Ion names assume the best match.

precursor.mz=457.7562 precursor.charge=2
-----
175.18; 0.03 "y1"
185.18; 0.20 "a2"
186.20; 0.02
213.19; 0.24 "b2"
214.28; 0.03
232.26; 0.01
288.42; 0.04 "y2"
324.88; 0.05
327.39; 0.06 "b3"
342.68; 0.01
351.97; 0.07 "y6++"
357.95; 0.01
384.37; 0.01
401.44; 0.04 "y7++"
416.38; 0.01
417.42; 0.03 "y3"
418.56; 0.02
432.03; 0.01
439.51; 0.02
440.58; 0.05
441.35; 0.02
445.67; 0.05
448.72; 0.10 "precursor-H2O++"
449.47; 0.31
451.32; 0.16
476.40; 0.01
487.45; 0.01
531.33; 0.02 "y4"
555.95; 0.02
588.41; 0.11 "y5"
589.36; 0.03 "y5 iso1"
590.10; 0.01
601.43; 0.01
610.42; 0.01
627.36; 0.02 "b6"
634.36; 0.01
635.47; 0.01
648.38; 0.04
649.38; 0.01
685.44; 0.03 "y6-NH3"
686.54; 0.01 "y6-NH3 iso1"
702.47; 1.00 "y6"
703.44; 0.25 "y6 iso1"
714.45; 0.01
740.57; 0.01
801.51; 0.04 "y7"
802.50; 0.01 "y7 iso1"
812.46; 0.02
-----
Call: IVNGNELR (confidence 0.99)
Modified residues: none
Bond coverage: 7 of 7
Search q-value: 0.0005
Neutral mass: 913.498 Da
Order not shown by the fragments: none

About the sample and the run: Species in the dataset: Bathymodiolus thermophilus and Bathymodiolus azoricus. Experimental condition: material: gill tissue. The protease here was trypsin. Fragment masses are of low resolution, good to about 0.5 m/z.